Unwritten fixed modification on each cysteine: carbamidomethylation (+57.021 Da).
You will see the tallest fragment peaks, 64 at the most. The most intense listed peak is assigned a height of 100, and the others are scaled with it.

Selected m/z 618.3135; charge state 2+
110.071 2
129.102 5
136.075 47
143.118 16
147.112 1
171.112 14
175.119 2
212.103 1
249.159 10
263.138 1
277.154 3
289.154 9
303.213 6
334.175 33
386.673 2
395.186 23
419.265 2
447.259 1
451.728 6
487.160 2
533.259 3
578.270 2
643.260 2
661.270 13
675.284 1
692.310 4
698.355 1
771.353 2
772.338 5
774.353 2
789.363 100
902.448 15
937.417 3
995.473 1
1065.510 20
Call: AVYLPNCDRK
Reliability: 99%
PTMs: only the fixed ones
Chemical formula: C53H86N16O16S
Monoisotopic mass: 1234.6128 Da
Precursor error: -0.3 ppm
Matched intensity: 91%
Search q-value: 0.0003
Taxon: Homo sapiens
Neutral mass: 1234.612 Da
Stretches of unproven order: A1-V2, C7-D8
Fragment ions:
147.11 y_1 +K
303.21 y_2 +R
578.27 y_4 +CD
692.31 y_5 +N
789.36 y_6 +P
395.19 y_6^2
902.45 y_7 +L
451.73 y_7^2
1065.51 y_8 +Y
533.26 y_8^2
171.11 b_2 +AV
334.18 b_3 +Y
447.26 b_4 +L
129.10 y_1-H2O
675.28 y_5-NH3
771.35 y_6-H2O
772.34 y_6-NH3
386.67 y_6-NH3^2
143.12 a_2
419.27 a_4
212.10 internal PN
249.16 internal YL-CO
263.14 internal VY
277.15 internal YL
487.16 internal PNCD
643.26 internal PNCDR
136.08 imm Y

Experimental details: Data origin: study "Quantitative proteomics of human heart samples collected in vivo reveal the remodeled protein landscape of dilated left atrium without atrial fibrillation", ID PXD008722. Derived from Homo sapiens. Proteolysis: trypsin. Note that the data were acquired on Q Exactive with HCD fragmentation.